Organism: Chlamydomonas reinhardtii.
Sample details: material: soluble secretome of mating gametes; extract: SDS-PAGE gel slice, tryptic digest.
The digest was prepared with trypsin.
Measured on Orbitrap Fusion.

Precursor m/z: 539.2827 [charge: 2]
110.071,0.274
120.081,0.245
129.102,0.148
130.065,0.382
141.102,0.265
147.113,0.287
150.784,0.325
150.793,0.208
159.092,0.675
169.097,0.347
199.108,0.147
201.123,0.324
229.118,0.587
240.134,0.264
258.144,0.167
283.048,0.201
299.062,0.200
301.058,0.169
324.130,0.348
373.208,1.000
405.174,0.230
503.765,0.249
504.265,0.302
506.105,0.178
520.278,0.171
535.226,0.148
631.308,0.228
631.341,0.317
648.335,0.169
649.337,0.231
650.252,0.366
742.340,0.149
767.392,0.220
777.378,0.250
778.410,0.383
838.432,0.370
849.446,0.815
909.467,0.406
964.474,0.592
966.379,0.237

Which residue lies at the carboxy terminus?
K (lysine).

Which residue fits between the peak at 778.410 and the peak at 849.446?
The gap amounts to 71.036; the matching residue is alanine (A) at residue mass 71.037.

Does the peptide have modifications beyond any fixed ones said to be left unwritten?
Negative.

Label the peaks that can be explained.
F immonium at 120.081 | y1-H2O+ at 129.102 | y1+ at 147.113 | a2+ at 201.123 | b2+ at 229.118 | y5+ at 631.341 | y6+ at 778.410 | y7+ at 849.446 | y8+ at 964.474

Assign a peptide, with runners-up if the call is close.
{"LDAFNEQLK": "99%"}

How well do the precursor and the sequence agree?
Calculation gives m/z 539.2824, hence an error of +0.6 ppm.

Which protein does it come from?
isoleucine--tRNA ligase (CHLRE_16g651750v5, A8J9F3), residues 28 to 36; the same sequence is also encoded elsewhere (other genes: 1).

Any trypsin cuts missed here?
It has none.

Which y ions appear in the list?
y1, y5, y6, y7 and y8.